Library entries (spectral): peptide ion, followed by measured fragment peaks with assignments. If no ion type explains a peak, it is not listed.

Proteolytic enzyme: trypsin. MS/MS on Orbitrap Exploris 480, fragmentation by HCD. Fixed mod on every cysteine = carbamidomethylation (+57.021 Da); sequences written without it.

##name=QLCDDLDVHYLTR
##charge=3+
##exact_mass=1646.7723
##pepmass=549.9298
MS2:
  101.071 29.8 [a1]
  110.071 65.0 [H immonium]
  133.043 57.7 [C(cam) immonium]
  136.076 100.0 [Y immonium]
  175.119 53.0 [y1]
  186.123 29.2 [y3-H2O(2+)]
  214.155 28.8 [a2]
  345.187 29.5 [y5(2+)]
  389.249 25.0 [y3]
  394.722 25.8 [y6(2+)]
  552.315 68.6 [y4]
  566.293 26.0 [y9(2+)]
  623.810 26.1 [y10(2+)]
  689.375 47.6 [y5]
  703.823 32.4 [y11(2+)]
  842.335 38.0 [b7-H2O]
  903.461 25.7 [y7]
//
Match probability: 0.99

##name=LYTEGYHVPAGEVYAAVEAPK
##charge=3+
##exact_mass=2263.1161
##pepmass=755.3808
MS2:
  110.071 6.4 [H immonium]
  136.076 100.0 [Y immonium]
  147.113 6.7 [y1]
  235.108 7.6 [int(YA)]
  244.165 31.7 [y2]
  249.159 81.6 [a2]
  277.154 29.5 [b2]
  315.202 15.9 [y3]
  444.245 9.5 [y4]
  543.314 12.5 [y5]
  614.351 35.4 [y6]
  651.338 11.5 [y13(2+)]
  659.312 15.4 [b12(2+)]
  685.388 47.2 [y7]
  848.450 67.1 [y8]
  864.390 9.4 [b7]
  945.447 7.6 [b8-H2O]
  947.519 13.9 [y9]
  963.457 26.0 [b8]
  994.491 24.6 [y19(2+)]
  1133.581 9.2 [y11]
  1301.672 59.8 [y13]
  1317.612 25.1 [b12]
  1416.678 13.6 [b13]
//
Match probability: 0.99

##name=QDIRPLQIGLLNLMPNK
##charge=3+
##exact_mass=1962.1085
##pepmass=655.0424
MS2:
  101.071 26.1 [a1]
  104.053 12.7 [M immonium]
  129.102 24.2 [y1-H2O]
  143.117 8.8 [int(IG-CO)]
  147.113 17.3 [y1]
  171.112 10.2 [int(IG)]
  212.102 13.2 [int(PN)]
  228.134 12.9 [int(LN)]
  261.155 9.8 [y2]
  358.208 100.0 [y3]
  417.235 16.1 [b7-H2O(2+)]
  426.241 16.3 [b7(2+)]
  489.248 32.5 [y4]
  496.249 14.2 [b4-NH3]
  502.287 11.5 [b9-H2O(2+)]
  511.295 19.8 [b9(2+)]
  602.331 15.4 [y5]
  672.891 9.6 [b12-NH3(2+)]
  706.392 17.4 [b6-NH3]
  716.375 49.2 [y6]
  723.420 14.7 [b6]
  829.458 38.9 [y7]
  834.447 32.5 [b7-NH3]
  851.471 38.1 [b7]
  942.535 11.0 [y8]
  999.568 40.7 [y9]
  1004.548 23.9 [b9-NH3]
  1021.580 25.1 [b9]
  1112.653 14.5 [y10]
  1117.644 11.1 [b10-NH3]
  1134.669 12.9 [b10]
//
Match probability: 0.99

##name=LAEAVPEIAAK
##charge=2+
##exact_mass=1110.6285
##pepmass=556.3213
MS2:
  102.055 8.1 [E immonium]
  129.102 26.6 [y1-H2O]
  130.086 8.1 [y1-NH3]
  147.113 16.6 [y1]
  157.133 43.1 [a2]
  185.128 48.2 [b2]
  201.086 16.1 [int(AE)]
  272.124 11.8 [int(AEA)]
  289.186 6.6 [y3]
  314.170 15.9 [b3]
  314.686 10.4 [y6(2+)]
  340.186 6.9 [int(PEI)]
  385.207 16.5 [b4]
  402.270 7.5 [y4]
  628.366 100.0 [y6]
  727.435 22.5 [y7]
  798.471 29.5 [y8]
  927.515 37.0 [y9]
  998.549 16.1 [y10]
//
Match probability: 0.99